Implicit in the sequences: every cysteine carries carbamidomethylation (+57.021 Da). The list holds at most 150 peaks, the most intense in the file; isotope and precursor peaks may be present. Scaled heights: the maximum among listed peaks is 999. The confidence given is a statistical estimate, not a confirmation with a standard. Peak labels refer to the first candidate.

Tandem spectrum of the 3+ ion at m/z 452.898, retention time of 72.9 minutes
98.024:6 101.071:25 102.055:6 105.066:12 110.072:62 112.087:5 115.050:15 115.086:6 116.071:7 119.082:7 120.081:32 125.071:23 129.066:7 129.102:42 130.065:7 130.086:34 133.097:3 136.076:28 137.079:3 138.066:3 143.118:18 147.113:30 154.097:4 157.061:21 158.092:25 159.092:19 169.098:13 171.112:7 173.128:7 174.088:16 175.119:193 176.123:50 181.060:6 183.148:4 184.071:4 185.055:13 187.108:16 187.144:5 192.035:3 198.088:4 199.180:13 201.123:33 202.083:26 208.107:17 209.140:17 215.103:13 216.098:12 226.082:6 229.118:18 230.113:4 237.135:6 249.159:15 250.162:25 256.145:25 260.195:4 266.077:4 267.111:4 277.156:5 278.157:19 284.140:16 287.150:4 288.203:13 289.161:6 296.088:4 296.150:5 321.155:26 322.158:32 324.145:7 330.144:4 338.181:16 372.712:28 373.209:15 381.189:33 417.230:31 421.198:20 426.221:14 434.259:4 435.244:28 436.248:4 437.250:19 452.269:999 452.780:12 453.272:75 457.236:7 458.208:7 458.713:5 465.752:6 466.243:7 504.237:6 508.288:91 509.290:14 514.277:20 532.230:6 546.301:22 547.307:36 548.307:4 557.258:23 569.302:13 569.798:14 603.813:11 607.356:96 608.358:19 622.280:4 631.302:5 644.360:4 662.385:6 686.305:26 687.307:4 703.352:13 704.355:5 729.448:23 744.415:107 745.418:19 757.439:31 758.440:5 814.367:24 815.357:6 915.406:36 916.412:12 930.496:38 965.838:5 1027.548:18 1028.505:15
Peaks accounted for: 175.12 y1, 338.18 y2, 437.25 y3, 508.29 y4, 607.36 y5, 744.42 y6, 372.71 y6²⁺, 930.50 y7, 465.75 y7²⁺, 1027.55 y8, 514.28 y8²⁺, 202.08 b2, 330.14 b3, 158.09 y1-NH3, 321.16 y2-NH3, 457.24 y7-NH3²⁺, 569.80 y9-NH3²⁺, 184.07 b2-H2O, 185.06 b2-NH3, 174.09 a2, 143.12 internal-VA-CO, 171.11 internal-VA, 198.09 internal-SQ-H2O, 209.14 internal-HV-CO, 216.10 internal-SQ, 237.14 internal-HV, 256.15 internal-PW-CO, 284.14 internal-PW, 296.15 internal-WH-CO, 324.15 internal-WH, 421.20 internal-PWH, 101.07 imm Q, 110.07 imm H, 112.09 imm R-NH3, 136.08 imm Y, 159.09 imm W, 137.08 imm Y isotope, 176.12 y1 isotope, 509.29 y4 isotope, 608.36 y5 isotope, 745.42 y6 isotope
Best hit: NSQPWHVAVYR (confidence 99%)
Modifications: none
Chemical formula: C62H89N19O16
Calculated mass: 1355.6735 Da
Matched intensity: 35%

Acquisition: Peptides were produced with trypsin as the protease. Tandem mass spectra were obtained on Q Exactive Plus.